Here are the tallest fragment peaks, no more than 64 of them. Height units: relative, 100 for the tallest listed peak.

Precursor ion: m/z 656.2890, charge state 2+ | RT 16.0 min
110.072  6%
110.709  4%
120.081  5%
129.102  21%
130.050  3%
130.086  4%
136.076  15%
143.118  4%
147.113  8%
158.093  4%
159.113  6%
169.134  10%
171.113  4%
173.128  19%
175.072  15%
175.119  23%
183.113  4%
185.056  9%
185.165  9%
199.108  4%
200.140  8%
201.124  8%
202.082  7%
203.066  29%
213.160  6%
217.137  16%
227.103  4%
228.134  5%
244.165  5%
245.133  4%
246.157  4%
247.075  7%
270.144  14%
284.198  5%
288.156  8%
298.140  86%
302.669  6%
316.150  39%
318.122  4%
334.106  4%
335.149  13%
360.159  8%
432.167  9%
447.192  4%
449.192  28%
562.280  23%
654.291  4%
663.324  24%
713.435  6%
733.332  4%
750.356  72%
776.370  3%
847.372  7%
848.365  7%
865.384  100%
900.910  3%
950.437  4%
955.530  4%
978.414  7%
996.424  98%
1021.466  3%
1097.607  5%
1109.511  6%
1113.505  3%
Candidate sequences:
#1 DSIMDSTLNC[+57.0215]R: 0.99
Modified residues: carbamidomethylation on C10
Calculated monoisotopic mass: 1310.5595 Da
Error: +3.0 ppm
Share of listed intensity explained: 79%
Bonds covered: 9 of 10
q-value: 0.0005
Protein match: Aminomethyltransferase (LOC100824957, I1J202)
Location: 67-77
Order taken from the database: D1-S2
Marked peaks:
110.072  6% [unknown]
110.709  4% [unknown]
120.081  5% [unknown]
129.102  21% [unknown]
130.050  3% [unknown]
130.086  4% [unknown]
136.076  15% [unknown]
143.118  4% [unknown]
147.113  8% [unknown]
158.093  4% [y1-NH3+]
159.113  6% [unknown]
169.134  10% [unknown]
171.113  4% [unknown]
173.128  19% [int. SI-CO]
175.072  15% [a2+]
175.119  23% [y1+]
183.113  4% [int. SI-H2O]
185.056  9% [b2-H2O+]
185.165  9% [unknown]
199.108  4% [unknown]
200.140  8% [int. LN-CO]
201.124  8% [int. SI]
202.082  7% [unknown]
203.066  29% [b2+]
213.160  6% [unknown]
217.137  16% [int. IM-CO]
227.103  4% [unknown]
228.134  5% [int. LN]
244.165  5% [unknown]
245.133  4% [int. IM]
246.157  4% [unknown]
247.075  7% [int. MD]
270.144  14% [unknown]
284.198  5% [unknown]
288.156  8% [a3+]
298.140  86% [b3-H2O+]
302.669  6% [unknown]
316.150  39% [b3+]
318.122  4% [y2-NH3+]
334.106  4% [int. MDS]
335.149  13% [y2+]
360.159  8% [int. IMD]
432.167  9% [y3-NH3+]
447.192  4% [b4+]
449.192  28% [y3+]
562.280  23% [y4+]
654.291  4% [unknown]
663.324  24% [y5+]
713.435  6% [unknown]
733.332  4% [y6-NH3+]
750.356  72% [y6+]
776.370  3% [unknown]
847.372  7% [y7-H2O+]
848.365  7% [y7-NH3+]
865.384  100% [y7+]
900.910  3% [unknown]
950.437  4% [unknown]
955.530  4% [unknown]
978.414  7% [y8-H2O+]
996.424  98% [y8+]
1021.466  3% [unknown]
1097.607  5% [unknown]
1109.511  6% [y9+]
1113.505  3% [unknown]
Probably mixed in: VIAAGANPVQITR, charge 2, m/z 655.38; its peaks: b2+ 213.16, b3+ 284.20, y6+ 713.44, y9+ 955.53, y11+ 1097.61

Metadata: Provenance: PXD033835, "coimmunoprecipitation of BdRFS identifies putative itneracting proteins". The sample originates from Brachypodium distachyon. Sample details: material: leaf; health: healthy; extract: co-immunoprecipitation eluate, in-gel trypsin digest. The protease used was trypsin. The mass spectrometer used was Q Exactive HF, with HCD as the fragmentation method.